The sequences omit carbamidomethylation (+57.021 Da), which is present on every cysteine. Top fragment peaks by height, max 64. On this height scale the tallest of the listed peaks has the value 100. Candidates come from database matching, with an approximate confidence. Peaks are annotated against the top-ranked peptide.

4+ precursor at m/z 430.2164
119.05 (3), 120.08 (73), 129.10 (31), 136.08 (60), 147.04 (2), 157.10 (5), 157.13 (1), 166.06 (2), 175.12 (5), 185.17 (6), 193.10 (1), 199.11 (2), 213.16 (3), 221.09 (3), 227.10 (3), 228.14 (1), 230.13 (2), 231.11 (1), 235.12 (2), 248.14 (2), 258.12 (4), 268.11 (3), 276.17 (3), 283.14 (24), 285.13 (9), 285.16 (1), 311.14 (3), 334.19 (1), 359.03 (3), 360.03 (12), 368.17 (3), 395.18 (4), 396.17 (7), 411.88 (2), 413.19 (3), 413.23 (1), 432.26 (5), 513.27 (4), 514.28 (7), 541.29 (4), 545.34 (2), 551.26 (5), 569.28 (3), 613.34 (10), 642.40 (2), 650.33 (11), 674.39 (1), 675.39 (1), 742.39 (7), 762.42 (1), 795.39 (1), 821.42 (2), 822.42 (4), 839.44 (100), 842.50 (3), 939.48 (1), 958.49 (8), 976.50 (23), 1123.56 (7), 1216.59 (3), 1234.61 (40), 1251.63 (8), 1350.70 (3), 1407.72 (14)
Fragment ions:
immonium F	120.08
int(GV-CO)	129.10
immonium Y	136.08
int(GV)	157.10
y1	175.12
int(YG-CO)	193.10
int(PE-CO)	199.11
int(YG)	221.09
int(PE)	227.10
int(VQ)	228.14
int(HP)	235.12
y2	276.17
a2	283.14
b2	311.14
int(QFH)	413.19
y4	514.28
y5	613.34
y6	742.39
y7-H2O	821.42
y7-NH3	822.42
y7	839.44
y8-H2O	958.49
y8	976.50
y9	1123.56
y10-NH3	1234.61
y10	1251.63
y11	1350.70
y12	1407.72
Likeliest peptide: FYGVQFHPEVTHTR - 99%
Intensity explained: 79%
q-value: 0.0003
Measured neutral mass: 1716.836 Da

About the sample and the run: Species sampled: Enterobacter cloacae. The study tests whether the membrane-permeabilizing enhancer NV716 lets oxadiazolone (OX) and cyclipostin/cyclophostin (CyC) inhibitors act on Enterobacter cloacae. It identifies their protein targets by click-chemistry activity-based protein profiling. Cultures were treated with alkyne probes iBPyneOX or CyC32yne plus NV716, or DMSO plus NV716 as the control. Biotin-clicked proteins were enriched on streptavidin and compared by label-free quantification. Sample conditions: strain: ATCC 23355; material: cell lysate; extract: streptavidin enrichment of click-labelled proteins. Protease: trypsin. The measurements were made on Q Exactive Plus. Note that fragments of known charge are reported as if singly charged.